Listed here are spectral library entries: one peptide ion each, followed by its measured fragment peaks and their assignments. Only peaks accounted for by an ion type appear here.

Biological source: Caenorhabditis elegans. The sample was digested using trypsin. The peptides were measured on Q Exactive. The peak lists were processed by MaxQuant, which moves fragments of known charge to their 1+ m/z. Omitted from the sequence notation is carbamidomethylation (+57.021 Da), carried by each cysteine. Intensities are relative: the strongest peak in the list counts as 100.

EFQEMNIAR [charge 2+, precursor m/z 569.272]
[175.119,28] [y1]
[246.156,27] [y2]
[249.123,33] [a2]
[387.166,20] [b3-H2O]
[473.281,30] [y4]
[604.324,100] [y5]
[733.363,69] [y6]
[861.433,46] [y7]
Match confidence: secure

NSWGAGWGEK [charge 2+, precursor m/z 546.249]
[147.112,10] [y1]
[159.092,65] [imm. W]
[174.087,29] [a2]
[184.071,2] [b2-H2O]
[202.082,19] [b2]
[244.109,3] [WG internal]
[246.123,5] [SW-CO internal]
[256.107,2] [SW-H2O internal]
[258.145,5] [y2-H2O]
[274.117,3] [SW internal]
[276.155,2] [y2]
[333.177,21] [y3]
[370.149,4] [b3-H2O]
[372.169,3] [WGAG internal]
[388.158,4] [b3]
[519.254,4] [y4]
[576.275,18] [y5]
[647.313,11] [y6]
[704.335,100] [y7]
[890.417,41] [y8]
Match confidence: secure

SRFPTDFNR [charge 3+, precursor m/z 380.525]
[158.093,2] [y1-NH3]
[171.112,12] [PT-CO internal]
[175.119,28] [y1]
[199.109,2] [PT internal]
[210.107,2] [y3-NH3^2]
[218.617,3] [y3^2]
[227.114,30] [b2-NH3]
[244.141,46] [b2]
[289.162,35] [y2]
[363.214,19] [a3]
[374.520,13] [parent-H2O^3]
[391.208,100] [b3]
[419.200,5] [y3-NH3]
[436.230,74] [y3]
[518.256,2] [y8-NH3^2]
[551.257,61] [y4]
[571.305,3] [b5-H2O]
[589.308,2] [b5]
[634.299,4] [y5-H2O]
[652.305,10] [y5]
[686.329,4] [b6-H2O]
[704.343,3] [b6]
Match confidence: secure